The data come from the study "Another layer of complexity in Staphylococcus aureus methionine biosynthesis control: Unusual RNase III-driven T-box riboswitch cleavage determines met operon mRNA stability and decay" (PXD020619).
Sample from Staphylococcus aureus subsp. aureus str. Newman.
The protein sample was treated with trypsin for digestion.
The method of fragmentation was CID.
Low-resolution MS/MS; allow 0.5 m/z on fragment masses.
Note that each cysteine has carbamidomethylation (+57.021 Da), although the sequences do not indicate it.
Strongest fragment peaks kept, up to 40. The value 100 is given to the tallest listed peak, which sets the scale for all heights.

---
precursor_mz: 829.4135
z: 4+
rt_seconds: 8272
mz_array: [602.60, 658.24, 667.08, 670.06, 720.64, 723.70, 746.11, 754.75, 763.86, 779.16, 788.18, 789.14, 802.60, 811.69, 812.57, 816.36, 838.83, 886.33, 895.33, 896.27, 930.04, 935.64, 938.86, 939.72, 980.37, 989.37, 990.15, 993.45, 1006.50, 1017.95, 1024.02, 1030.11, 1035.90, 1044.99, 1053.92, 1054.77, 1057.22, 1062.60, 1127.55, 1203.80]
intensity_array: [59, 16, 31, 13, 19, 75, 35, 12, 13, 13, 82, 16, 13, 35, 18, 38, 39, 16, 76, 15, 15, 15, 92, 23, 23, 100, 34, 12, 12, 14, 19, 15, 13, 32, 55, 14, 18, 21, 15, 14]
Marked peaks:
602.60	y_10++
667.08	y_11++
670.06	b_11++
720.64	b_12++
763.86	b_13++
788.18	y_13++
838.83	y_14++
895.33	y_15++
935.64	b_16++
938.86	y_16++
989.37	y_17++
993.45	y_8+
1053.92	y_18++
1062.60	b_9+
1127.55	y_19++
1203.80	y_10+
Peptide call: FVKDDLNDDFETSLTELEPLEKDAYIVR
ID confidence: 90%
Next best: none close
Mods: none
Backbone bonds with an ion: 11 of 27
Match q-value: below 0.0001
Protein match: ABC transporter ATP-binding protein (NWMN_0780, A0A0H3K7P8)
Measured neutral mass: 3313.625 Da